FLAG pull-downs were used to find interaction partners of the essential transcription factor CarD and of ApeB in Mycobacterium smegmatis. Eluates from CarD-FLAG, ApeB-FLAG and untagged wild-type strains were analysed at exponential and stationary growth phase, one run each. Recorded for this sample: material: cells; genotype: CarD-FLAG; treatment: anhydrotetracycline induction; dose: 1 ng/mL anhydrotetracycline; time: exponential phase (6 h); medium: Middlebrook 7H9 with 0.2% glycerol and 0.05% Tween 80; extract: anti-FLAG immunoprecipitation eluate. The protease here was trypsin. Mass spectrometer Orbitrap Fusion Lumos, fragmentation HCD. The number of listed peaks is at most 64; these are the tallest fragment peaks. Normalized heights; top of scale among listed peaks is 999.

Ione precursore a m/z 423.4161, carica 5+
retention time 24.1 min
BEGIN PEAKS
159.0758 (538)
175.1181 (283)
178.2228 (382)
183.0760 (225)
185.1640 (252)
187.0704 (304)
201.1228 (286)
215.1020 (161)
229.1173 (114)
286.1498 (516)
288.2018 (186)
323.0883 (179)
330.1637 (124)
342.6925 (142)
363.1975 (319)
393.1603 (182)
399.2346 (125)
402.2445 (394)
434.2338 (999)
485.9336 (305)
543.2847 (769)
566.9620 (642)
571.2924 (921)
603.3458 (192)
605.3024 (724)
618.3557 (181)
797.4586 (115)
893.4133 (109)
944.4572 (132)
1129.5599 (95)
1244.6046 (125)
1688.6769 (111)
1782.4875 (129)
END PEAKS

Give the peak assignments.
y1 at 175.1181 | y3 at 363.1975 | y4 at 434.2338 | y5 at 571.2924 | y5++ at 286.1498 | y6++ at 342.6925 | y7 at 797.4586 | y7++ at 399.2346 | y13+++ at 485.9336 | y15+++ at 543.2847 | y16+++ at 566.9620 | y17+++ at 605.3024 | b2-H2O at 183.0760 | int. AS at 159.0758 | int. DA at 187.0704 | int. VD at 215.1020 | int. SEL at 330.1637

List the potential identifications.
EAVDAGDKDKASELLHATSR - 0.99

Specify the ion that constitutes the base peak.
Ion: y4. m/z: 434.2338. Corresponds to the last 4 residues (ATSR), charge 1+.

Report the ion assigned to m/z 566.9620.
The signal at m/z 566.9620 corresponds to y16+++, namely the last 16 residues (AGDKDKASELLHATSR), charge 3+.

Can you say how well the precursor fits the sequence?
With a calculated m/z of 423.4162, the error comes to -0.3 ppm.

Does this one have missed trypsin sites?
Count: 2. Location: after K8 and K10.